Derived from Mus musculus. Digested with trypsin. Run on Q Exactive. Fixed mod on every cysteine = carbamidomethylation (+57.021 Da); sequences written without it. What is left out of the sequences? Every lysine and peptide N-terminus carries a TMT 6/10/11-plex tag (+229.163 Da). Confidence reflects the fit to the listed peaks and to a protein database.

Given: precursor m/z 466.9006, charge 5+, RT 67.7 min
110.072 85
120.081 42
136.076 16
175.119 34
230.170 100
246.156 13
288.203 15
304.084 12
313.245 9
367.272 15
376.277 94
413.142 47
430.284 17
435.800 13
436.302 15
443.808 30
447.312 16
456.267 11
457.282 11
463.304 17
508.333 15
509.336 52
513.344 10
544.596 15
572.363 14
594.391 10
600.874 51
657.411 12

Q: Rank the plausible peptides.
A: ISVKEQGLFHKK
Probability: 0.99

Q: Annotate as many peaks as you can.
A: H immonium (110.07), F immonium (120.08), cleaved tag (230.17), y2^2 (367.27), y1 (376.28), b2 (430.28), y3^2 (435.80), b4^2 (443.81), parent-18^5 (463.30), b5^2 (508.33), y4^2 (509.34), b6^2 (572.36), y6^2 (594.39), b7^2 (600.87), b8^2 (657.41)

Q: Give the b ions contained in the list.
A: b2, b4, b5, b6, b7 and b8.

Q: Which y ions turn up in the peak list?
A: y1, y2, y3, y4 and y6.